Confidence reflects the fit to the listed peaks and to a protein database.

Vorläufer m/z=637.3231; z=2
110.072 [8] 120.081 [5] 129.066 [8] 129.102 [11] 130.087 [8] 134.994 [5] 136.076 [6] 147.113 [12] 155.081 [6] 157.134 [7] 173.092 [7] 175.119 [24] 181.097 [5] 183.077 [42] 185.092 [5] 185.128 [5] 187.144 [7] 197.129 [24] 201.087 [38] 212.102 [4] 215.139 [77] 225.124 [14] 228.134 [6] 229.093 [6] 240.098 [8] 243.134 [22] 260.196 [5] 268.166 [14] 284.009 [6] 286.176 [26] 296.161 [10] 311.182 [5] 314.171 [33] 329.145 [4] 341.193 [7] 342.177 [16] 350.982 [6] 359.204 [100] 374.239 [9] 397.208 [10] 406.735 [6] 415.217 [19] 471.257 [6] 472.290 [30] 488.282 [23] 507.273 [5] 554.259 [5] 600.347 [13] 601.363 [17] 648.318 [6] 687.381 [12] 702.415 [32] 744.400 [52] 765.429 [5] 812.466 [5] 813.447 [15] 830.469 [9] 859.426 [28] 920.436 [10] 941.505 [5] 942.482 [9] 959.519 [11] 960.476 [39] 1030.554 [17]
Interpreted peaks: 175.119 y1+ | 359.204 y3+ | 472.290 y4+ | 600.347 y5+ | 687.381 y6+ | 744.400 y7+ | 859.426 y8+ | 960.476 y9+ | 201.087 b2+ | 314.171 b3+ | 415.217 b4+ | 341.193 y3-H2O+ | 342.177 y3-NH3+ | 183.077 b2-H2O+ | 296.161 b3-H2O+ | 397.208 b4-H2O+ | 173.092 a2+ | 286.176 a3+ | 157.134 internal AL-CO | 185.092 internal PS | 185.128 internal AL | 187.144 internal LT-CO | 197.129 internal LT-H2O | 215.139 internal LT
Match: [+42.0106]-SALTDGSQLPSR
ID confidence: confident
Precursor error: +0.5 ppm
Intensity explained: 63%
Cleavages seen: 9 of 11
Protein match: NEDD4-like E3 ubiquitin-protein ligase WWP2 (WWP2, O00308)
Protein positions: 155-166
Residues the ladder does not order: S1-A2, P10-S11

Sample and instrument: The sample derives from Homo sapiens. Frag. method: HCD.